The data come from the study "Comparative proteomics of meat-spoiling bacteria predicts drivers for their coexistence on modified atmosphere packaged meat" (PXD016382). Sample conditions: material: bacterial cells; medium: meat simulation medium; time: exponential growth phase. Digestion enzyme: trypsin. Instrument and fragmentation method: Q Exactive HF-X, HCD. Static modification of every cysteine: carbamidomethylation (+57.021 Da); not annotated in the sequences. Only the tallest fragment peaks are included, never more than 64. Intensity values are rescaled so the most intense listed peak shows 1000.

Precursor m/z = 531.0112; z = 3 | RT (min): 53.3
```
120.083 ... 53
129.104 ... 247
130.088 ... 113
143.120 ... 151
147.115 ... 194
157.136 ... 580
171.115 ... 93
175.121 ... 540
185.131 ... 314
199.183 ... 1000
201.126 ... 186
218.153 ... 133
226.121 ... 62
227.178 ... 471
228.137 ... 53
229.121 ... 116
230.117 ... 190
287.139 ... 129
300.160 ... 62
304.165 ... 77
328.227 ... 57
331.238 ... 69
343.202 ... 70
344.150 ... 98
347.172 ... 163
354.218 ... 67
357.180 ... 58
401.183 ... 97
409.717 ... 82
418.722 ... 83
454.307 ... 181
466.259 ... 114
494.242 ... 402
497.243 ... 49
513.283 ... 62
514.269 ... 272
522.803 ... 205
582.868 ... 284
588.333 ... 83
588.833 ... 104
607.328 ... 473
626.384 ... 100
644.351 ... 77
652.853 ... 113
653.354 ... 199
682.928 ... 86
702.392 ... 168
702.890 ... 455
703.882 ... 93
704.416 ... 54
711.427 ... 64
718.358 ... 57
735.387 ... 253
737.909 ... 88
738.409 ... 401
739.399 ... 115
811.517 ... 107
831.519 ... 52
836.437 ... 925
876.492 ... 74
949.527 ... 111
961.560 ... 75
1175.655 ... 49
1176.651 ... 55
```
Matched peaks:
147.115 y1
454.307 y4
811.517 y7
582.868 y11²⁺
626.384 y12²⁺
682.928 y13²⁺
227.178 b2
129.104 y1-H2O
130.088 y1-NH3
199.183 a2
226.121 int PGA
354.218 int PGAK
120.083 imm(F)
ID: LILSPGAKPFIPPIK
Confidence in the match: 90%
Modified residues: none | Error: +13.1 ppm | Explained intensity: 26% | Bond coverage: 6 of 14 | Neutral mass: 1590.012 Da | Residues whose order the peaks leave open: P5-K8, P9-I11, P12-I14
Probably co-isolated: LLTQLFGDR/2 at m/z 531.81, with y1 175.121, b3 328.227, y3 347.172, y4 494.242, y5 607.328, y6 735.387, y7 836.437, y8 949.527